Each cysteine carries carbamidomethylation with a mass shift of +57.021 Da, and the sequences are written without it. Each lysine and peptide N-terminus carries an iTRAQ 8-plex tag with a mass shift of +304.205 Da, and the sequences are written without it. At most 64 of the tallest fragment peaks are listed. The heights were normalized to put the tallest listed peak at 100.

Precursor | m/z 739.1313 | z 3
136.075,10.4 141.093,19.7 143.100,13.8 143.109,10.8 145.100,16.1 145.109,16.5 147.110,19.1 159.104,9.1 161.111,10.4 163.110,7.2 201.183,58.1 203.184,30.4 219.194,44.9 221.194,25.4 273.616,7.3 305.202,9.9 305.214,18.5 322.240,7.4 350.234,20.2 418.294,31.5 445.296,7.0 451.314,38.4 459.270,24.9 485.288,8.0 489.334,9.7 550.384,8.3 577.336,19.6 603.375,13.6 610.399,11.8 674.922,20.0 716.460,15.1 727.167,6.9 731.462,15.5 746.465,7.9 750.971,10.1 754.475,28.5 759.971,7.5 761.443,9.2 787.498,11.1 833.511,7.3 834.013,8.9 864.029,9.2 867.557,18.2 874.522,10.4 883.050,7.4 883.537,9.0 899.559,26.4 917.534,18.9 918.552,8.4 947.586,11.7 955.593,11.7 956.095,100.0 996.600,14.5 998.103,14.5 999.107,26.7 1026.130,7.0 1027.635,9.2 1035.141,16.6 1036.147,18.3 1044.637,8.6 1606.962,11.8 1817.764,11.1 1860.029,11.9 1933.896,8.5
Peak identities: 451.314 [y1], 418.294 [b1], 754.475 [y4], 899.559 [y11++], 674.922 [b7++], 305.214 [intact tag], 867.557 [y5], 731.462 [b8++], 716.460 [b4], 996.600 [y6], 603.375 [b3], 610.399 [b6++], 787.498 [b5], 874.522 [b11-NH3++], 750.971 [b9-H2O++], 489.334 [b2], 864.029 [y10++], 883.537 [b11++ isotope], 834.013 [b10++ isotope], 550.384 [y2], 746.465 [int IAKE], 759.971 [b9++], 883.050 [b11++], 833.511 [b10++]
Putative peptide: LANIAKEIGFVK
Estimated probability: 0.99
Mods: only the fixed ones
Molecular formula: C82[13C]21H175N24[15N]3O25
Mass error: -6.6 ppm
Share of listed intensity explained: 34%
Cleavages seen: 11 of 11
Measured neutral mass: 2214.372 Da
Residues whose order the peaks leave open: none

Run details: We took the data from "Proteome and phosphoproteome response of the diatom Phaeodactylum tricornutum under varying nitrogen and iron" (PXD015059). The material is from Phaeodactylum tricornutum. Recorded for this sample: material: cells; fraction: fraction 4. What were the spectra measured on? LTQ Orbitrap Velos.